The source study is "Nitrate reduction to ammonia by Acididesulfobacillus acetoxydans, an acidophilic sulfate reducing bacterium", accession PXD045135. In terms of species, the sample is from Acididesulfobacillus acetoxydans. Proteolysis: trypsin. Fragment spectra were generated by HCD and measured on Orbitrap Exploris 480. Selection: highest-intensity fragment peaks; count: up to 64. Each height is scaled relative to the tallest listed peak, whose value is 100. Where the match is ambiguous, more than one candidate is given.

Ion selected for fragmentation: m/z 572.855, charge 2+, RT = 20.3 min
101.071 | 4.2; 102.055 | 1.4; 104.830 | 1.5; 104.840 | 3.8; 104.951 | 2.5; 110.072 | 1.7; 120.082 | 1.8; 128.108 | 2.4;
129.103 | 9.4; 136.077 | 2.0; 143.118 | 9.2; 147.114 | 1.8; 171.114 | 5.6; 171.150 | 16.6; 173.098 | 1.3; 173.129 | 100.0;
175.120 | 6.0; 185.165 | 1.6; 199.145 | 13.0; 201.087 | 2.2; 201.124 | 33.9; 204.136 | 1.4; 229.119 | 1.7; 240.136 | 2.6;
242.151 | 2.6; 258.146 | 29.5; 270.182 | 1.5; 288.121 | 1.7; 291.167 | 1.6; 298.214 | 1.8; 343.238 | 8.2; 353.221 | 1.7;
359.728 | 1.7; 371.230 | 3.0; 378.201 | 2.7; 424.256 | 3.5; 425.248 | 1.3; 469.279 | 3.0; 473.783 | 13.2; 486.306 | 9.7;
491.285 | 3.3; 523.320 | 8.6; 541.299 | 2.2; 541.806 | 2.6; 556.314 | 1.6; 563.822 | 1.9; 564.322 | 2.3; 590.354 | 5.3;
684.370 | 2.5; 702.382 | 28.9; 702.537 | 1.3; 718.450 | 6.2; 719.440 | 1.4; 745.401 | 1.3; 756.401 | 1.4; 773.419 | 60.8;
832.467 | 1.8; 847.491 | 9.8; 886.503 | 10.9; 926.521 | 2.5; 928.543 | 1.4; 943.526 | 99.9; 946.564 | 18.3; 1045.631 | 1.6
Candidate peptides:
1) VVVEKVLSSGK [99%]
Modifications: none; Formula: C51H93N13O16; Calculated monoisotopic mass: 1143.6863 Da; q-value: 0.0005; Protein match: Chaperonin GroEL (groEL, A0A8S0XW11); Residues: 461-471; Observed mass: 1143.695 Da; Peptide ends: one end was not made by the enzyme
Annotation: 102.06 -> E immonium, 129.10 -> y1-H2O+, 147.11 -> y1+, 171.15 -> a2+, 199.15 -> b2+, 204.14 -> y2+, 291.17 -> y3+, 298.21 -> b3+, 359.73 -> y7++, 378.20 -> y4+, 424.26 -> y8++, 473.78 -> y9++, 491.29 -> y5+, 523.32 -> y10++, 590.35 -> y6+, 718.45 -> y7+, 847.49 -> y8+, 928.54 -> y9-H2O+, 946.56 -> y9+, 1045.63 -> y10+